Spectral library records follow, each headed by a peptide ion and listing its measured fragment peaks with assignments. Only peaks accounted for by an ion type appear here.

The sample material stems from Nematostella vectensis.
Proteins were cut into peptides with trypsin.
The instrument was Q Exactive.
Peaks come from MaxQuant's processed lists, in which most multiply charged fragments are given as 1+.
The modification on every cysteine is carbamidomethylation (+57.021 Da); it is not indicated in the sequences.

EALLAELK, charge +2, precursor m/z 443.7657
84.045=4 (immonium E-18)
84.081=3 (immonium K-17)
86.097=100 (immonium L/I)
102.055=6 (a1)
129.102=7 (y1-18)
130.086=4 (y1-17)
147.113=12 (y1)
157.134=3 (internal-AL-28)
173.092=16 (a2)
183.077=7 (b2-18)
185.129=4 (internal-AL)
199.181=6 (internal-LL-28)
201.087=13 (b2)
227.175=3 (internal-LL)
242.186=3 (y2-18)
260.197=26 (y2)
296.161=6 (b3-18)
298.212=1 (internal-ALL)
314.171=9 (b3)
371.229=7 (y3-18)
389.239=7 (y3)
409.243=3 (b4-18)
427.255=3 (b4)
460.276=38 (y4)
573.361=23 (y5)
686.442=7 (y6)
Reliability: 0.99